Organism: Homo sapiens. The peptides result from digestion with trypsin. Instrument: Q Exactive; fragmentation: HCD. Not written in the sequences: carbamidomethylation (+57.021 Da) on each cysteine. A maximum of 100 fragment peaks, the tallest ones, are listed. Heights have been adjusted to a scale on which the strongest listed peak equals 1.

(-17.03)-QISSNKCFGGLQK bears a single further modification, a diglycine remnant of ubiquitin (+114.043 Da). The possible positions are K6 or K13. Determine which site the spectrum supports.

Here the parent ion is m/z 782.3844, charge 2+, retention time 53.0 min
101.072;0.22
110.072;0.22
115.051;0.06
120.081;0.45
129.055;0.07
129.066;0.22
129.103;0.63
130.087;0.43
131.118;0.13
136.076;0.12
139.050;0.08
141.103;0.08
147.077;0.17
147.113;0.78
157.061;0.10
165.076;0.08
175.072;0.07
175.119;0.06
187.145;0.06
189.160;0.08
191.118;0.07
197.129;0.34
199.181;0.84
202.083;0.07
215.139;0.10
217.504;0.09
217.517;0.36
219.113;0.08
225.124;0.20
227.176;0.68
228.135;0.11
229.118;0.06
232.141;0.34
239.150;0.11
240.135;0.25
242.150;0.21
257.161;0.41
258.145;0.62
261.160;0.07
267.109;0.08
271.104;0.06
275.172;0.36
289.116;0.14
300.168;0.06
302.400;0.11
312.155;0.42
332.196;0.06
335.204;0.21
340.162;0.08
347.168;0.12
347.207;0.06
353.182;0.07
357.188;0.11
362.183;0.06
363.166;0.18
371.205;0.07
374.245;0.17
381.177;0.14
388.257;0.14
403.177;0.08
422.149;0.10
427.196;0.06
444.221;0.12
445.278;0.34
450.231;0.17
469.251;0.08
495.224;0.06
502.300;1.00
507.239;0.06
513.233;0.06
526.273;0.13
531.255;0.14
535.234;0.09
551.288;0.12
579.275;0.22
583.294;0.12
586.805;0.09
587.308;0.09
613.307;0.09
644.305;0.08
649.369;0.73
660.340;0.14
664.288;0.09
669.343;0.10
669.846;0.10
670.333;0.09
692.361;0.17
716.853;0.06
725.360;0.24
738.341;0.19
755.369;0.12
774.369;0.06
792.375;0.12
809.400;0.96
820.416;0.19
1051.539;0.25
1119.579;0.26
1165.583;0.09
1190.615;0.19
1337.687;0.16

The modification is placed on K6, which gives (-17.03)-QISSNK(+114.04)CFGGLQK. The ions y1 at 147.113, y6 at 649.369 and y7 at 809.400 fit K6 and not K13.

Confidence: 99%
Peaks accounted for: 101.072 is Imm-Q, 115.051 is internal-GG, 120.081 is Imm-F, 129.103 is y1-H2O, 130.087 is y1-NH3, 147.077 is internal-SS-CO, 147.113 is y1, 157.061 is internal-SS-H2O, 175.072 is internal-SS, 197.129 is a2, 202.083 is internal-SN, 225.124 is b2, 228.135 is internal-GGL, 242.150 is internal-LQ, 257.161 is y2-H2O, 258.145 is y2-NH3, 271.104 is internal-SSN-H2O, 275.172 is y2, 289.116 is internal-SSN, 312.155 is b3, 357.188 is internal-NK(+114.04), 381.177 is b4-H2O, 388.257 is y3, 403.177 is internal-K(+114.04)C, 422.149 is internal-CFGG, 444.221 is internal-SNK(+114.04), 445.278 is y4, 495.224 is b5-H2O, 502.300 is y5, 513.233 is b5, 526.273 is y8 2+, 531.255 is internal-SSNK(+114.04), 583.294 is y9 2+, 649.369 is y6, 664.288 is internal-NK(+114.04)CF, 670.333 is y11 2+, 738.341 is b6-NH3, 755.369 is b6, 792.375 is y7-NH3, 809.400 is y7, 1051.539 is y8, 1165.583 is y9